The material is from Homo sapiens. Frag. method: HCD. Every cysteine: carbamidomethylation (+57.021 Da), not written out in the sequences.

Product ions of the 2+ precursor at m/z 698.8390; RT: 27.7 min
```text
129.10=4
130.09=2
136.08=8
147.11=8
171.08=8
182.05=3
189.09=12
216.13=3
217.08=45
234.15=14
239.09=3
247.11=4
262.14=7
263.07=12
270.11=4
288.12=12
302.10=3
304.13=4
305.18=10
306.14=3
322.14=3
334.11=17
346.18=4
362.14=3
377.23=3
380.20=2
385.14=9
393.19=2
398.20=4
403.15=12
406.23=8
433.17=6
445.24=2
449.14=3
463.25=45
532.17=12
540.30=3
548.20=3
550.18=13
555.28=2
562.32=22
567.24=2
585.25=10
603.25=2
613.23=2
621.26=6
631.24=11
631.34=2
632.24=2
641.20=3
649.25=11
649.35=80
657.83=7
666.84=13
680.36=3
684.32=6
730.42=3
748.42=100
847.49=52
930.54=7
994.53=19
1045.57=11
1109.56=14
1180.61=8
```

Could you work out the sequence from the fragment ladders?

A precursor at m/z 698.8390 with charge 2+ means a neutral mass of 1395.663 Da.

y series, C-terminal end first, starting from the mass of water plus a proton (19.018):
y1 147.11: +128.09 = K
y2 234.15: +87.04 = S
y3 305.18: +71.03 = A
y4 406.23: +101.05 = T
y5 463.25: +57.02 = G
y6 562.32: +99.07 = V
y7 649.35: +87.03 = S
y8 748.42: +99.07 = V
y9 847.49: +99.07 = V
y10 994.53: +147.04 = M(+15.99)
y11 1109.56: +115.03 = D
y12 1180.61: +71.05 = A
From the last y ion to the intact peptide (MH+): 216.06 = a gap consistent with D + T, or E + S

b-ion series, N-terminus onward, starting at 1.007 (a proton):
b2 217.08: +216.07 = a gap consistent with D + T, or E + S
b3 288.12: +71.04 = A
b4 403.15: +115.03 = D
b5 550.18: +147.03 = M(+15.99)
b6 649.25: +99.07 = V

That gives [216.07]ADM[Oxidation]VVSVGTASK; these steps do not settle the rest.

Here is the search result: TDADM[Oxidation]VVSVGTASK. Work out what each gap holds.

216.07 Da is TD, whose residues add up to 216.075.
Whole peptide: calculated 1395.655 Da, measured 1395.663.

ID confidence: 99%
Peak annotations: y1-H2O 129.10; y1-NH3 130.09; y1 147.11; a2 189.09; y2-H2O 216.13; b2 217.08; y2 234.15; int. M[Oxidation]V 247.11; int. DM[Oxidation] 263.07; b3-H2O 270.11; b3 288.12; int. DAD 302.10; y3 305.18; int. ADM[Oxidation] 334.11; int. M[Oxidation]VV 346.18; int. DM[Oxidation]V 362.14; b4-H2O 385.14; b4 403.15; y4 406.23; int. ADM[Oxidation]V 433.17; y5-H2O 445.24; int. DADM[Oxidation] 449.14; y5 463.25; b5-H2O 532.17; b5 550.18; y11++ 555.28; y6 562.32; b6-CH4SO 585.25; a6 621.26; b6-H2O 631.24; y7-H2O 631.34; b6 649.25; y7 649.35; prec-CH4SO++ 666.84; b7-CH4SO 684.32; y8-H2O 730.42; y8 748.42; y9 847.49; y10 994.53; y11 1109.56; y12 1180.61